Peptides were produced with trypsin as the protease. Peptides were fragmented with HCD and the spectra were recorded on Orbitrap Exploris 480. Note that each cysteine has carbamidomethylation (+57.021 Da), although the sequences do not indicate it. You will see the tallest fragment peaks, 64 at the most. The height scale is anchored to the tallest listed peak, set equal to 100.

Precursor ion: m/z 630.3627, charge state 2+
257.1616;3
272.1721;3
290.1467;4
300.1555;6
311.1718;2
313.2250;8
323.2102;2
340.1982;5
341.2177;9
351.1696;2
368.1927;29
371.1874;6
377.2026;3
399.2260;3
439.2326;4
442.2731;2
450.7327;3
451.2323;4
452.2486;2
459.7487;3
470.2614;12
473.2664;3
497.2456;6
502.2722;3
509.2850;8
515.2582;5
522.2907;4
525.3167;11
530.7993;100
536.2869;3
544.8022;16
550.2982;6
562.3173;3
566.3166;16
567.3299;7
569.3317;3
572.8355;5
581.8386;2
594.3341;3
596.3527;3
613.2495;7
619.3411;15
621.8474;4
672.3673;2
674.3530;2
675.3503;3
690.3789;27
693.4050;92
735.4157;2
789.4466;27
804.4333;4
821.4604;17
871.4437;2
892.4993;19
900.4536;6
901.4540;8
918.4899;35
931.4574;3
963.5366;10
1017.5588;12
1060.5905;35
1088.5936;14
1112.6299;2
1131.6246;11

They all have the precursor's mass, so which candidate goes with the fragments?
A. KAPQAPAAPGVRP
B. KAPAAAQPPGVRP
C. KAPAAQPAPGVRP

Select C (KAPAAQPAPGVRP).

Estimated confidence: 99%
Explained peaks: 272.1721: y2; 311.1718: internal-APAA; 368.1927: internal-PAAQ; 522.2907: y11-NH3++; 525.3167: y5; 530.7993: y11++; 536.2869: internal-PAAQPA; 550.2982: b6-NH3; 566.3166: y12++; 567.3299: b6; 572.8355: b12++; 596.3527: y6; 621.8474: p-NH3++; 693.4050: y7; 735.4157: b8; 804.4333: y8-NH3; 821.4604: y8; 892.4993: y9; 963.5366: y10; 1060.5905: y11; 1131.6246: y12